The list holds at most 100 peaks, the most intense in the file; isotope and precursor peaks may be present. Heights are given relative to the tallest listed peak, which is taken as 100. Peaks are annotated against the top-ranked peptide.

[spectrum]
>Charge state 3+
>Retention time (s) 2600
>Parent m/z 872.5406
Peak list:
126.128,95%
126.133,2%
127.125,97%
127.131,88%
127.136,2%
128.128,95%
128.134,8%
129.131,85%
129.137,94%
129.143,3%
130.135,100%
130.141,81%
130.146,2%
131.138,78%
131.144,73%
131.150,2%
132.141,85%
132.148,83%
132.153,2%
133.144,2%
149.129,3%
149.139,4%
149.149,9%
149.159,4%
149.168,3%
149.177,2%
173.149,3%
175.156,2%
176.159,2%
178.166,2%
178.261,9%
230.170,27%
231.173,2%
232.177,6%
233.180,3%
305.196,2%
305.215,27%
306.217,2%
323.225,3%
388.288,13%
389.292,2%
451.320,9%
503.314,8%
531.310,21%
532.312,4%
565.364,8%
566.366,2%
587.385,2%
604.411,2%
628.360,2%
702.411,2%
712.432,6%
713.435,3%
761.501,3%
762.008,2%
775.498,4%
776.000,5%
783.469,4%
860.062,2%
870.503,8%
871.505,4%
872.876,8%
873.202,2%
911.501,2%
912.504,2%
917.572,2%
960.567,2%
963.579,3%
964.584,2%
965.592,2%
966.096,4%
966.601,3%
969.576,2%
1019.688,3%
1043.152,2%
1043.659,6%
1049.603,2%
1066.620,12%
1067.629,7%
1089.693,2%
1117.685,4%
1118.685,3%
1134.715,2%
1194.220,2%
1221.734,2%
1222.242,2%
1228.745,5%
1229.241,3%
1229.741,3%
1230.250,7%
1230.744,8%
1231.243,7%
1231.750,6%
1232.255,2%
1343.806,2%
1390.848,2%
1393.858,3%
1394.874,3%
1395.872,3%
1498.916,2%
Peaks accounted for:
y1 451.320
y2 565.364
y3 712.432
y4 783.469
y5 870.503
y6 969.576
y7 1066.620
y8 1498.916
y11++ 1043.152
b2 531.310
b3 628.360
b5 1117.685
b6++ 775.498
y7-NH3 1049.603
a2 503.314
a5 1089.693
int(PGK(tmtpro)) 587.385
int(PGK(tmtpro)K(tmtpro)) 1019.688
intact tag 305.215
reporter ion 126.128
reporter ion 126.133
reporter ion 127.125
reporter ion 127.131
reporter ion 127.136
reporter ion 128.128
reporter ion 128.134
reporter ion 129.131
reporter ion 129.137
reporter ion 129.143
reporter ion 130.135
reporter ion 130.141
reporter ion 130.146
reporter ion 131.138
reporter ion 131.144
reporter ion 131.150
reporter ion 132.141
reporter ion 132.148
reporter ion 132.153
reporter ion 133.144
intact tag iso1 306.217
b2 iso1 532.312
y2 iso1 566.366
y3 iso1 713.435
b6++ iso1 776.000
y5 iso1 871.505
y7 iso1 1067.629
b5 iso1 1118.685
Candidate: (tmtpro)-PEPGK(tmtpro)K(tmtpro)PVSAFNK(tmtpro)
Match confidence: very high
Modifications: a TMTpro tag on the N-terminus, a TMTpro tag on K5, a TMTpro tag on K6 and a TMTpro tag on K13
Calculated monoisotopic mass: 2614.5953 Da
Error: +1.8 ppm
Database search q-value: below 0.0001
Stretches of unproven order: P1-E2, G4-K5

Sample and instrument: Sample from Mus musculus. Protease: trypsin. Fragmentation: HCD; instrument: Orbitrap Fusion Lumos.